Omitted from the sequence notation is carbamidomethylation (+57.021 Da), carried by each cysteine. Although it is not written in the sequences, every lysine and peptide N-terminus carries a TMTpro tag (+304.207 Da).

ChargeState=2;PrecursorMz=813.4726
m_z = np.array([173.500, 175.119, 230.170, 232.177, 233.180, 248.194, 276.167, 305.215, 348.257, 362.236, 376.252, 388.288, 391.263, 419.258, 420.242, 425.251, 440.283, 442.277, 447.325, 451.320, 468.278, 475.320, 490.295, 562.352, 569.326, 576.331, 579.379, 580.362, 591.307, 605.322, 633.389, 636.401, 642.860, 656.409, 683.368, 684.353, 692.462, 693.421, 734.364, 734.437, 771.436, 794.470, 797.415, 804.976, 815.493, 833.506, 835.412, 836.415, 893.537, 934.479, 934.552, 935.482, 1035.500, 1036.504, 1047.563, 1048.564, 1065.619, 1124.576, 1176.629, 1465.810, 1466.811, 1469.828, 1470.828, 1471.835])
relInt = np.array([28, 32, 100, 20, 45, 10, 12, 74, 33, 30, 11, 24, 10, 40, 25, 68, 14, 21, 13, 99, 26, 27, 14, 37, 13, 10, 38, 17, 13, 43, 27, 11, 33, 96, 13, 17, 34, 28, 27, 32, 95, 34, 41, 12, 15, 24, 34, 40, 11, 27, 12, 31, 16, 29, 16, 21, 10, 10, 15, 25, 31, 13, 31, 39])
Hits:
- NADETVLQK (near certain)
Modified residues: only the fixed ones
Precursor error: +1.5 ppm
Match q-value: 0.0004
Order not fixed by the main ion series: none
Labelled peaks: 451.320 y1 | 305.215 tag ion | 605.322 b3 | 419.258 b1 | 579.379 y2 | 562.352 y2-NH3 | 835.412 b5 | 692.462 y3 | 935.482 b6 isotope | 934.479 b6 | 734.364 b4 | 1047.563 b7 | 490.295 b2 | 391.263 a1

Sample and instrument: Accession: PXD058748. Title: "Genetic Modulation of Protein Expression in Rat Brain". Derived from Rattus norvegicus. Experimental condition: material: whole brain. The proteins underwent trypsin digestion. Recorded with HCD fragmentation (instrument: Orbitrap Fusion).